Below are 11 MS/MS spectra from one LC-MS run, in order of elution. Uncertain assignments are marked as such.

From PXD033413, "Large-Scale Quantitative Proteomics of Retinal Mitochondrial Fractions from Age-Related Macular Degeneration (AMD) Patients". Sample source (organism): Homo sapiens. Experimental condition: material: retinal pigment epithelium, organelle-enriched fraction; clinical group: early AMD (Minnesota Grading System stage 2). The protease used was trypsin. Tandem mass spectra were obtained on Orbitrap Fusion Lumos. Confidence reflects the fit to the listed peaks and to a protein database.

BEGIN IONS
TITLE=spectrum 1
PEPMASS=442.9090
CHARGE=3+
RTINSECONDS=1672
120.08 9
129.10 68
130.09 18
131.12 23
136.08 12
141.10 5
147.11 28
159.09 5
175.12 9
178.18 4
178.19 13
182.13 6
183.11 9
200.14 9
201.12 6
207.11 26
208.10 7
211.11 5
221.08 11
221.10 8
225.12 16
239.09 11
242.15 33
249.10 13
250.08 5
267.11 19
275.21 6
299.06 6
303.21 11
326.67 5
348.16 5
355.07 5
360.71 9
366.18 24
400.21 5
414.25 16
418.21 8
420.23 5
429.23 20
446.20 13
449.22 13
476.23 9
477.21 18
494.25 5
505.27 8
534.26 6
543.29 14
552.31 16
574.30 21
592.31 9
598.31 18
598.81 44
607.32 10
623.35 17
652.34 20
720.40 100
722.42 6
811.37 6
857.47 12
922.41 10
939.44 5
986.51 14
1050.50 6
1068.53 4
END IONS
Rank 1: IQVEHPAGGYKK, high
PTMs: none; Precursor error: -3.0 ppm; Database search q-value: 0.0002; Source protein: Retinoid isomerohydrolase (RPE65, Q16518); Cleavage: one end was not made by the enzyme; Order not shown by the fragments: I1-Q2, G8-Y10
Ions assigned: 720.40 is y7, 129.10 is y1-H2O, 598.81 is y11-NH3++, 242.15 is b2, 147.11 is y1, 366.18 is internal VEH, 574.30 is internal PAGGYK, 429.23 is y8++, 267.11 is internal EH, 130.09 is y1-NH3, 598.31 is y11-H2O++, 623.35 is y6, 225.12 is b2-NH3, 552.31 is y5, 986.51 is y9, 543.29 is y10++, 446.20 is internal PAGGY, 249.10 is internal EH-H2O, 857.47 is y8, 136.08 is immonium Y, 607.32 is b5, 360.71 is y7++, 275.21 is y2, 348.16 is internal VEH-H2O

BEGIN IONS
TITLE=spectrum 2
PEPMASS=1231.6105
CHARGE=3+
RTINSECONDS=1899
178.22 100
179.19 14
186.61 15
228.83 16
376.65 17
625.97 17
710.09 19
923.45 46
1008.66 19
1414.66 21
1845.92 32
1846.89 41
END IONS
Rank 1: LQTAYAGEKAEAIQNKEQEVSAAWQALLDAC[Carbamidomethyl]AGR selected as M+2, very low
Ions assigned: 923.45 is b17++, 1845.92 is b17

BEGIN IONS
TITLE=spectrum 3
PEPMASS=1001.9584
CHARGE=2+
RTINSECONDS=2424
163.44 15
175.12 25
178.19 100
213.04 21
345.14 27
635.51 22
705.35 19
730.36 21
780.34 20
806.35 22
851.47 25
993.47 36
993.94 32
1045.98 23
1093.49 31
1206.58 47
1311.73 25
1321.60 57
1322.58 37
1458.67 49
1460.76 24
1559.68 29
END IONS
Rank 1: GTADVTHDLQEMK[Carbamidomethyl]EESR, low / GTADVTHDLQEMKEE[Carbamidomethyl]SR, very low / GTADVTHDLQEMKE[Carbamidomethyl]ESR, very low / GTADVTHDLQEM[Carbamidomethyl]KEESR, very low
Localization is not certain.
Ions assigned, taking the likeliest candidate: 1321.60 is y10, 1458.67 is y11, 1206.58 is y9, 1093.49 is y8, 1559.68 is y12, 345.14 is b4, 175.12 is y1, 705.35 is y5

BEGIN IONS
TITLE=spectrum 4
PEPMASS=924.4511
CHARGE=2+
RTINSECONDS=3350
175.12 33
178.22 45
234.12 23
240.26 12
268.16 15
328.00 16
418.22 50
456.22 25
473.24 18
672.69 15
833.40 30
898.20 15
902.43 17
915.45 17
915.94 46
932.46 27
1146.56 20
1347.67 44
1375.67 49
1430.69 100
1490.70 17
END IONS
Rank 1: NFRPQC[Carbamidomethyl]LVMTGAPNSR, fairly high
PTMs: carbamidomethylation on C6; Precursor error: -2.9 ppm; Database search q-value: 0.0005; Source protein: Solute carrier family 12 member 2 (SLC12A2, P55011); Order not shown by the fragments: N1-R3, P4-L7, T10-A12, P13-S15
Ions assigned: 1430.69 is y13, 418.22 is b3, 1375.67 is b12, 915.94 is precursor-NH3++, 1347.67 is a12, 175.12 is y1, 833.40 is y8, 932.46 is y9, 456.22 is y4-NH3, 234.12 is a2, 1146.56 is b9, 473.24 is y4, 915.45 is precursor-H2O++

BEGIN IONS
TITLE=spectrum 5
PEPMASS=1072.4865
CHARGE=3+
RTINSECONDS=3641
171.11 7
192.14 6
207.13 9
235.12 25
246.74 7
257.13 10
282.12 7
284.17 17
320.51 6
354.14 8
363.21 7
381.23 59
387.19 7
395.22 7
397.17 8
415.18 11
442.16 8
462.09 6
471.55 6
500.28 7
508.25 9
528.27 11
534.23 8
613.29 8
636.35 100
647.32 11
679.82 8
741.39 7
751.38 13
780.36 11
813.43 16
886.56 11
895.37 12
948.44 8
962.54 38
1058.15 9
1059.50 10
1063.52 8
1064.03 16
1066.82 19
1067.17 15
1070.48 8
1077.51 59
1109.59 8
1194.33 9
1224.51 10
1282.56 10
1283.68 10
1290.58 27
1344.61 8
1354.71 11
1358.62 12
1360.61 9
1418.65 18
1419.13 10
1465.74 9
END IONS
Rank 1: TPSELHN[Deamidated]DNFSLSTIAEGSHPNDDPSAPHK, medium / TPSELHNDN[Deamidated]FSLSTIAEGSHPNDDPSAPHK, very low
Localization is not certain.
Ions assigned, taking the likeliest candidate: 636.35 is y6, 381.23 is y3, 1077.51 is y10, 1290.58 is b24++, 235.12 is internal HP, 1066.82 is precursor-NH3+++, 284.17 is y2, 751.38 is y7, 895.37 is b8, 1358.62 is y13, 780.36 is b7, 528.27 is b5, 647.32 is b6-H2O, 415.18 is b4, 1059.50 is y10-H2O, 207.13 is internal HP-CO, 1344.61 is y25++, 679.82 is y13++, 397.17 is b4-H2O, 282.12 is internal GSH, 387.19 is a4, 171.11 is a2

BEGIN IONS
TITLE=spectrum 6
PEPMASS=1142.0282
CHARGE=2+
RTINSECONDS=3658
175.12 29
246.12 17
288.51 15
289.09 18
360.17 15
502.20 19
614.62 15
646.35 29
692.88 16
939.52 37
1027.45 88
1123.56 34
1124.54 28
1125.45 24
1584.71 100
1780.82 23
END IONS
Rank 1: C[Carbamidomethyl]AGVNPVPC[Carbamidomethyl]NC[Carbamidomethyl]NPPVPTVSSR selected as M+1, fairly high
PTMs: carbamidomethylation on C1, carbamidomethylation on C9 and carbamidomethylation on C11; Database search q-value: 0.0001; Source protein: Protein FAM161A (FAM161A, Q3B820); Order not shown by the fragments: C1-G3, V4-N5, P6-V7, P8-N12, P13-V15, P16-S20
Ions assigned: 1584.71 is y14, 939.52 is y9, 646.35 is y6, 175.12 is y1, 1780.82 is y16, 502.20 is b5, 289.09 is b3

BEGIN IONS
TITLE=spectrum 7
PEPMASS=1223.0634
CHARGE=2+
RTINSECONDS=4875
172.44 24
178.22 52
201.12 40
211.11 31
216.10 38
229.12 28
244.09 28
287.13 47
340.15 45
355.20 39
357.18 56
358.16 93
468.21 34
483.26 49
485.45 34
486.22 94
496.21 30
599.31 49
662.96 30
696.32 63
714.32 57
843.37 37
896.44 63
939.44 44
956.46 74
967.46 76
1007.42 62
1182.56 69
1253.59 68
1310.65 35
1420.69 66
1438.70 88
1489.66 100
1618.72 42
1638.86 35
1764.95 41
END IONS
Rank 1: EVELNELEPEKQPMNAASGAAMS, fairly high
PTMs: none; Precursor error: -3.1 ppm; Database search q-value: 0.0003; Source protein: Amino acid transporter heavy chain SLC3A2 (SLC3A2, P08195); Cleavage: one end was not made by the enzyme; Order not shown by the fragments: E1-V2, L4-E6, P9-E10, P13-S23
Ions assigned: 1489.66 is y15, 486.22 is internal ELNE, 358.16 is b3, 1438.70 is b12, 956.46 is b8, 1182.56 is b10, 1420.69 is b12-H2O, 696.32 is b6-H2O, 1007.42 is y11, 714.32 is b6, 357.18 is internal ELN, 483.26 is internal PEKQ, 287.13 is internal AASG, 340.15 is b3-H2O, 939.44 is b8-NH3, 1618.72 is y16, 201.12 is a2, 355.20 is internal PEK, 216.10 is internal ASG, 1310.65 is b11, 211.11 is b2-H2O, 229.12 is b2, 244.09 is internal NE

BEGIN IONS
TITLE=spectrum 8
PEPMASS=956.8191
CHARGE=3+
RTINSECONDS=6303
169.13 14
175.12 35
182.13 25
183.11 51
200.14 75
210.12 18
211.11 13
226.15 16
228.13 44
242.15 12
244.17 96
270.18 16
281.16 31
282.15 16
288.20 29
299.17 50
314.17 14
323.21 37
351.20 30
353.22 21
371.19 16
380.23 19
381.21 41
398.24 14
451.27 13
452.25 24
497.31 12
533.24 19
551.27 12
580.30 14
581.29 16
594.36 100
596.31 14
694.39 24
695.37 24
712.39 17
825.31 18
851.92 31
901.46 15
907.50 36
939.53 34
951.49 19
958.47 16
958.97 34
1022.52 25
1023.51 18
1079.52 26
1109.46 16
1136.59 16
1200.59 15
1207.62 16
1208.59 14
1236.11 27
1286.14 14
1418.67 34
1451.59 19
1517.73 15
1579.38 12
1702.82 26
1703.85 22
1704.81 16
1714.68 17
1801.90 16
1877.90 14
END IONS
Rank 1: QVAVAELLENVGQVNEH[Oxidation]DGGAQPGPVPK, medium
Ions assigned: 594.36 is y6, 244.17 is y2, 200.14 is a2, 299.17 is b3, 228.13 is b2, 381.21 is b4-NH3, 907.50 is y10, 1418.67 is y14, 958.97 is y19++ 13C, 851.92 is y17++, 281.16 is b3-H2O, 351.20 is internal PGPV, 1236.11 is y24++, 1079.52 is y21++, 1702.82 is y17, 1022.52 is y11, 694.39 is b7-NH3, 452.25 is b5-NH3, 380.23 is b4-H2O, 210.12 is b2-H2O, 226.15 is y2-H2O, 581.29 is b6-NH3, 282.15 is b3-NH3, 1801.90 is y18, 958.47 is y19++, 270.18 is internal VAV, 371.19 is internal AVAE, 1517.73 is y15, 901.46 is y18++, 1200.59 is y23++, 398.24 is b4, 314.17 is internal AEL, 580.30 is b6-H2O, 211.11 is b2-NH3, 451.27 is b5-H2O, 497.31 is y5, 242.15 is internal AVA

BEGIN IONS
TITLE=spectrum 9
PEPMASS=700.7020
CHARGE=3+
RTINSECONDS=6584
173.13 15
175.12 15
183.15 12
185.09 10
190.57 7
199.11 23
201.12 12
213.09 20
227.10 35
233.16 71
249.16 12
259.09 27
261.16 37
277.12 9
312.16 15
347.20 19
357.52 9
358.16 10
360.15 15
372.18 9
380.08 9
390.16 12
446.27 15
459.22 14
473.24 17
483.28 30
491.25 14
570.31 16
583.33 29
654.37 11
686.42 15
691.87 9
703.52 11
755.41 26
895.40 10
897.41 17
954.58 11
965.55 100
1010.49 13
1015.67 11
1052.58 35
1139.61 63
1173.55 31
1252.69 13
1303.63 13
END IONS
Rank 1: LFETVEELSSPLTAHVTGR[Methyl], medium
Ions assigned: 965.55 is y9, 233.16 is a2, 1139.61 is y11, 261.16 is b2, 1052.58 is y10, 483.28 is y9++, 583.33 is y5, 259.09 is internal EE, 755.41 is y7, 347.20 is y3, 473.24 is b4-H2O, 570.31 is y11++, 446.27 is y4, 173.13 is internal TV-CO, 491.25 is b4, 1252.69 is y12, 201.12 is internal TV, 654.37 is y6, 358.16 is internal VEE, 185.09 is internal SP, 277.12 is internal FE

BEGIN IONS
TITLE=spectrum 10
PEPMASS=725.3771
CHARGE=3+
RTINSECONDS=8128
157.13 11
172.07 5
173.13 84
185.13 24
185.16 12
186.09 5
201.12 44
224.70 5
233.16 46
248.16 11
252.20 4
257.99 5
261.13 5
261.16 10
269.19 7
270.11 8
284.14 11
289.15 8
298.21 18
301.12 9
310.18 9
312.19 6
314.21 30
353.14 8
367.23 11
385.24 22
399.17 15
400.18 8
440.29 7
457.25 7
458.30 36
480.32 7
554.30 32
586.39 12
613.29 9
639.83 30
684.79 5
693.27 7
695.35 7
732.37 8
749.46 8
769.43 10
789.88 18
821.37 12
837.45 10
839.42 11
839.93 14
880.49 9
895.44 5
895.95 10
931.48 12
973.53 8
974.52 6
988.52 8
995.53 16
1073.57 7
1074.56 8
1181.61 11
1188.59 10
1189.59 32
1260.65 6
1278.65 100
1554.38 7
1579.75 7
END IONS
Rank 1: SILALVDGQ[Ammonia-loss]P[Oxidation]WDMYKPLTK, low / SILALVDGQ[Ammonia-loss]PW[Oxidation]DMYKPLTK, very low
Localization is not certain.
Ions assigned, taking the likeliest candidate: 173.13 is a2, 201.12 is b2, 458.30 is y4, 314.21 is b3, 385.24 is b4, 298.21 is internal ILA, 995.53 is y8, 586.39 is y5, 1181.61 is y9, 367.23 is b4-H2O, 248.16 is y2, 769.43 is b8, 880.49 is b9, 749.46 is y6, 440.29 is y4-H2O, 480.32 is b5-H2O, 312.19 is internal PLT, 895.44 is y15++

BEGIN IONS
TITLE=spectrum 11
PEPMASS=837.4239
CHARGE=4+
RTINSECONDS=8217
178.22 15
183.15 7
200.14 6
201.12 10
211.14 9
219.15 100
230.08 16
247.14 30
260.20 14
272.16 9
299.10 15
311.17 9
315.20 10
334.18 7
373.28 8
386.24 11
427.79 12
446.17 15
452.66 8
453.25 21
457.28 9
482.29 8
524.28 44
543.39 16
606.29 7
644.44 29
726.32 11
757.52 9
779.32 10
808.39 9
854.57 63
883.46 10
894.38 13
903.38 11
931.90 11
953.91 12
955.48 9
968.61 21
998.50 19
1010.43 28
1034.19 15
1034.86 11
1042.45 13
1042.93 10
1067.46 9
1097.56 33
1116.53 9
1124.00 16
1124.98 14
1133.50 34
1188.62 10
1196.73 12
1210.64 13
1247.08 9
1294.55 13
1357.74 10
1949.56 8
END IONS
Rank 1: unknown